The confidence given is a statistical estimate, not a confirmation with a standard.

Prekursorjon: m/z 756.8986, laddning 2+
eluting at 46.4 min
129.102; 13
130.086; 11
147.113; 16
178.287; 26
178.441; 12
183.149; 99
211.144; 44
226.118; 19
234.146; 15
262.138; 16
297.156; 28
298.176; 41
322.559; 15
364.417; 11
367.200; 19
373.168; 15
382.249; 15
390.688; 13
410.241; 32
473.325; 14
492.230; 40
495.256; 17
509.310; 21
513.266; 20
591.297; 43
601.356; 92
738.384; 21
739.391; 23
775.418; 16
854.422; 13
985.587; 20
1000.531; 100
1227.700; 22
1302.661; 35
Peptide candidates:
- PLSSQPQAIVTEDK (very high, 99%)
Mods: none; Molecular formula: C65H109N17O24; Precursor error: -0.3 ppm; Share of listed intensity explained: 70%; Bonds covered: 8 of 13; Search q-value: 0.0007; Protein: DNA mismatch repair protein Mlh1 (MLH1, P40692); Position in protein: 403-416; Species: Homo sapiens; Measured neutral mass: 1511.783 Da; Residues whose order the peaks leave open: P1-L2, S4-Q5, P6-Q7, A8-I9, T11-E12
Annotated peaks: 147.113 y1; 262.138 y2; 492.230 y4; 591.297 y5; 775.418 y7; 1000.531 y9; 1302.661 y12; 211.144 b2; 298.176 b3; 513.266 b5; 738.384 b7; 129.102 y1-18; 130.086 y1-17; 373.168 y3-18; 367.200 b4-18; 495.256 b5-18; 183.149 a2; 226.118 int(QP); 297.156 int(PQA); 410.241 int(PQAI); 509.310 int(PQAIV)

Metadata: Sample species: Homo sapiens. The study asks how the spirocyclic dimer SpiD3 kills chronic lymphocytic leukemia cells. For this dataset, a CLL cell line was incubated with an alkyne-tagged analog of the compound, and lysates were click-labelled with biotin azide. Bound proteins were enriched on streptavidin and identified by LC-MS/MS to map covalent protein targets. Sample conditions: strain: OSU-CLL; material: cells; treatment: alkyne-tagged analog 19; time: 2 h; extract: click-chemistry biotin azide streptavidin pull-down, tryptic digest. Proteins were digested with trypsin. The fragmentation method was HCD, and the measurements were made on Orbitrap Fusion Lumos.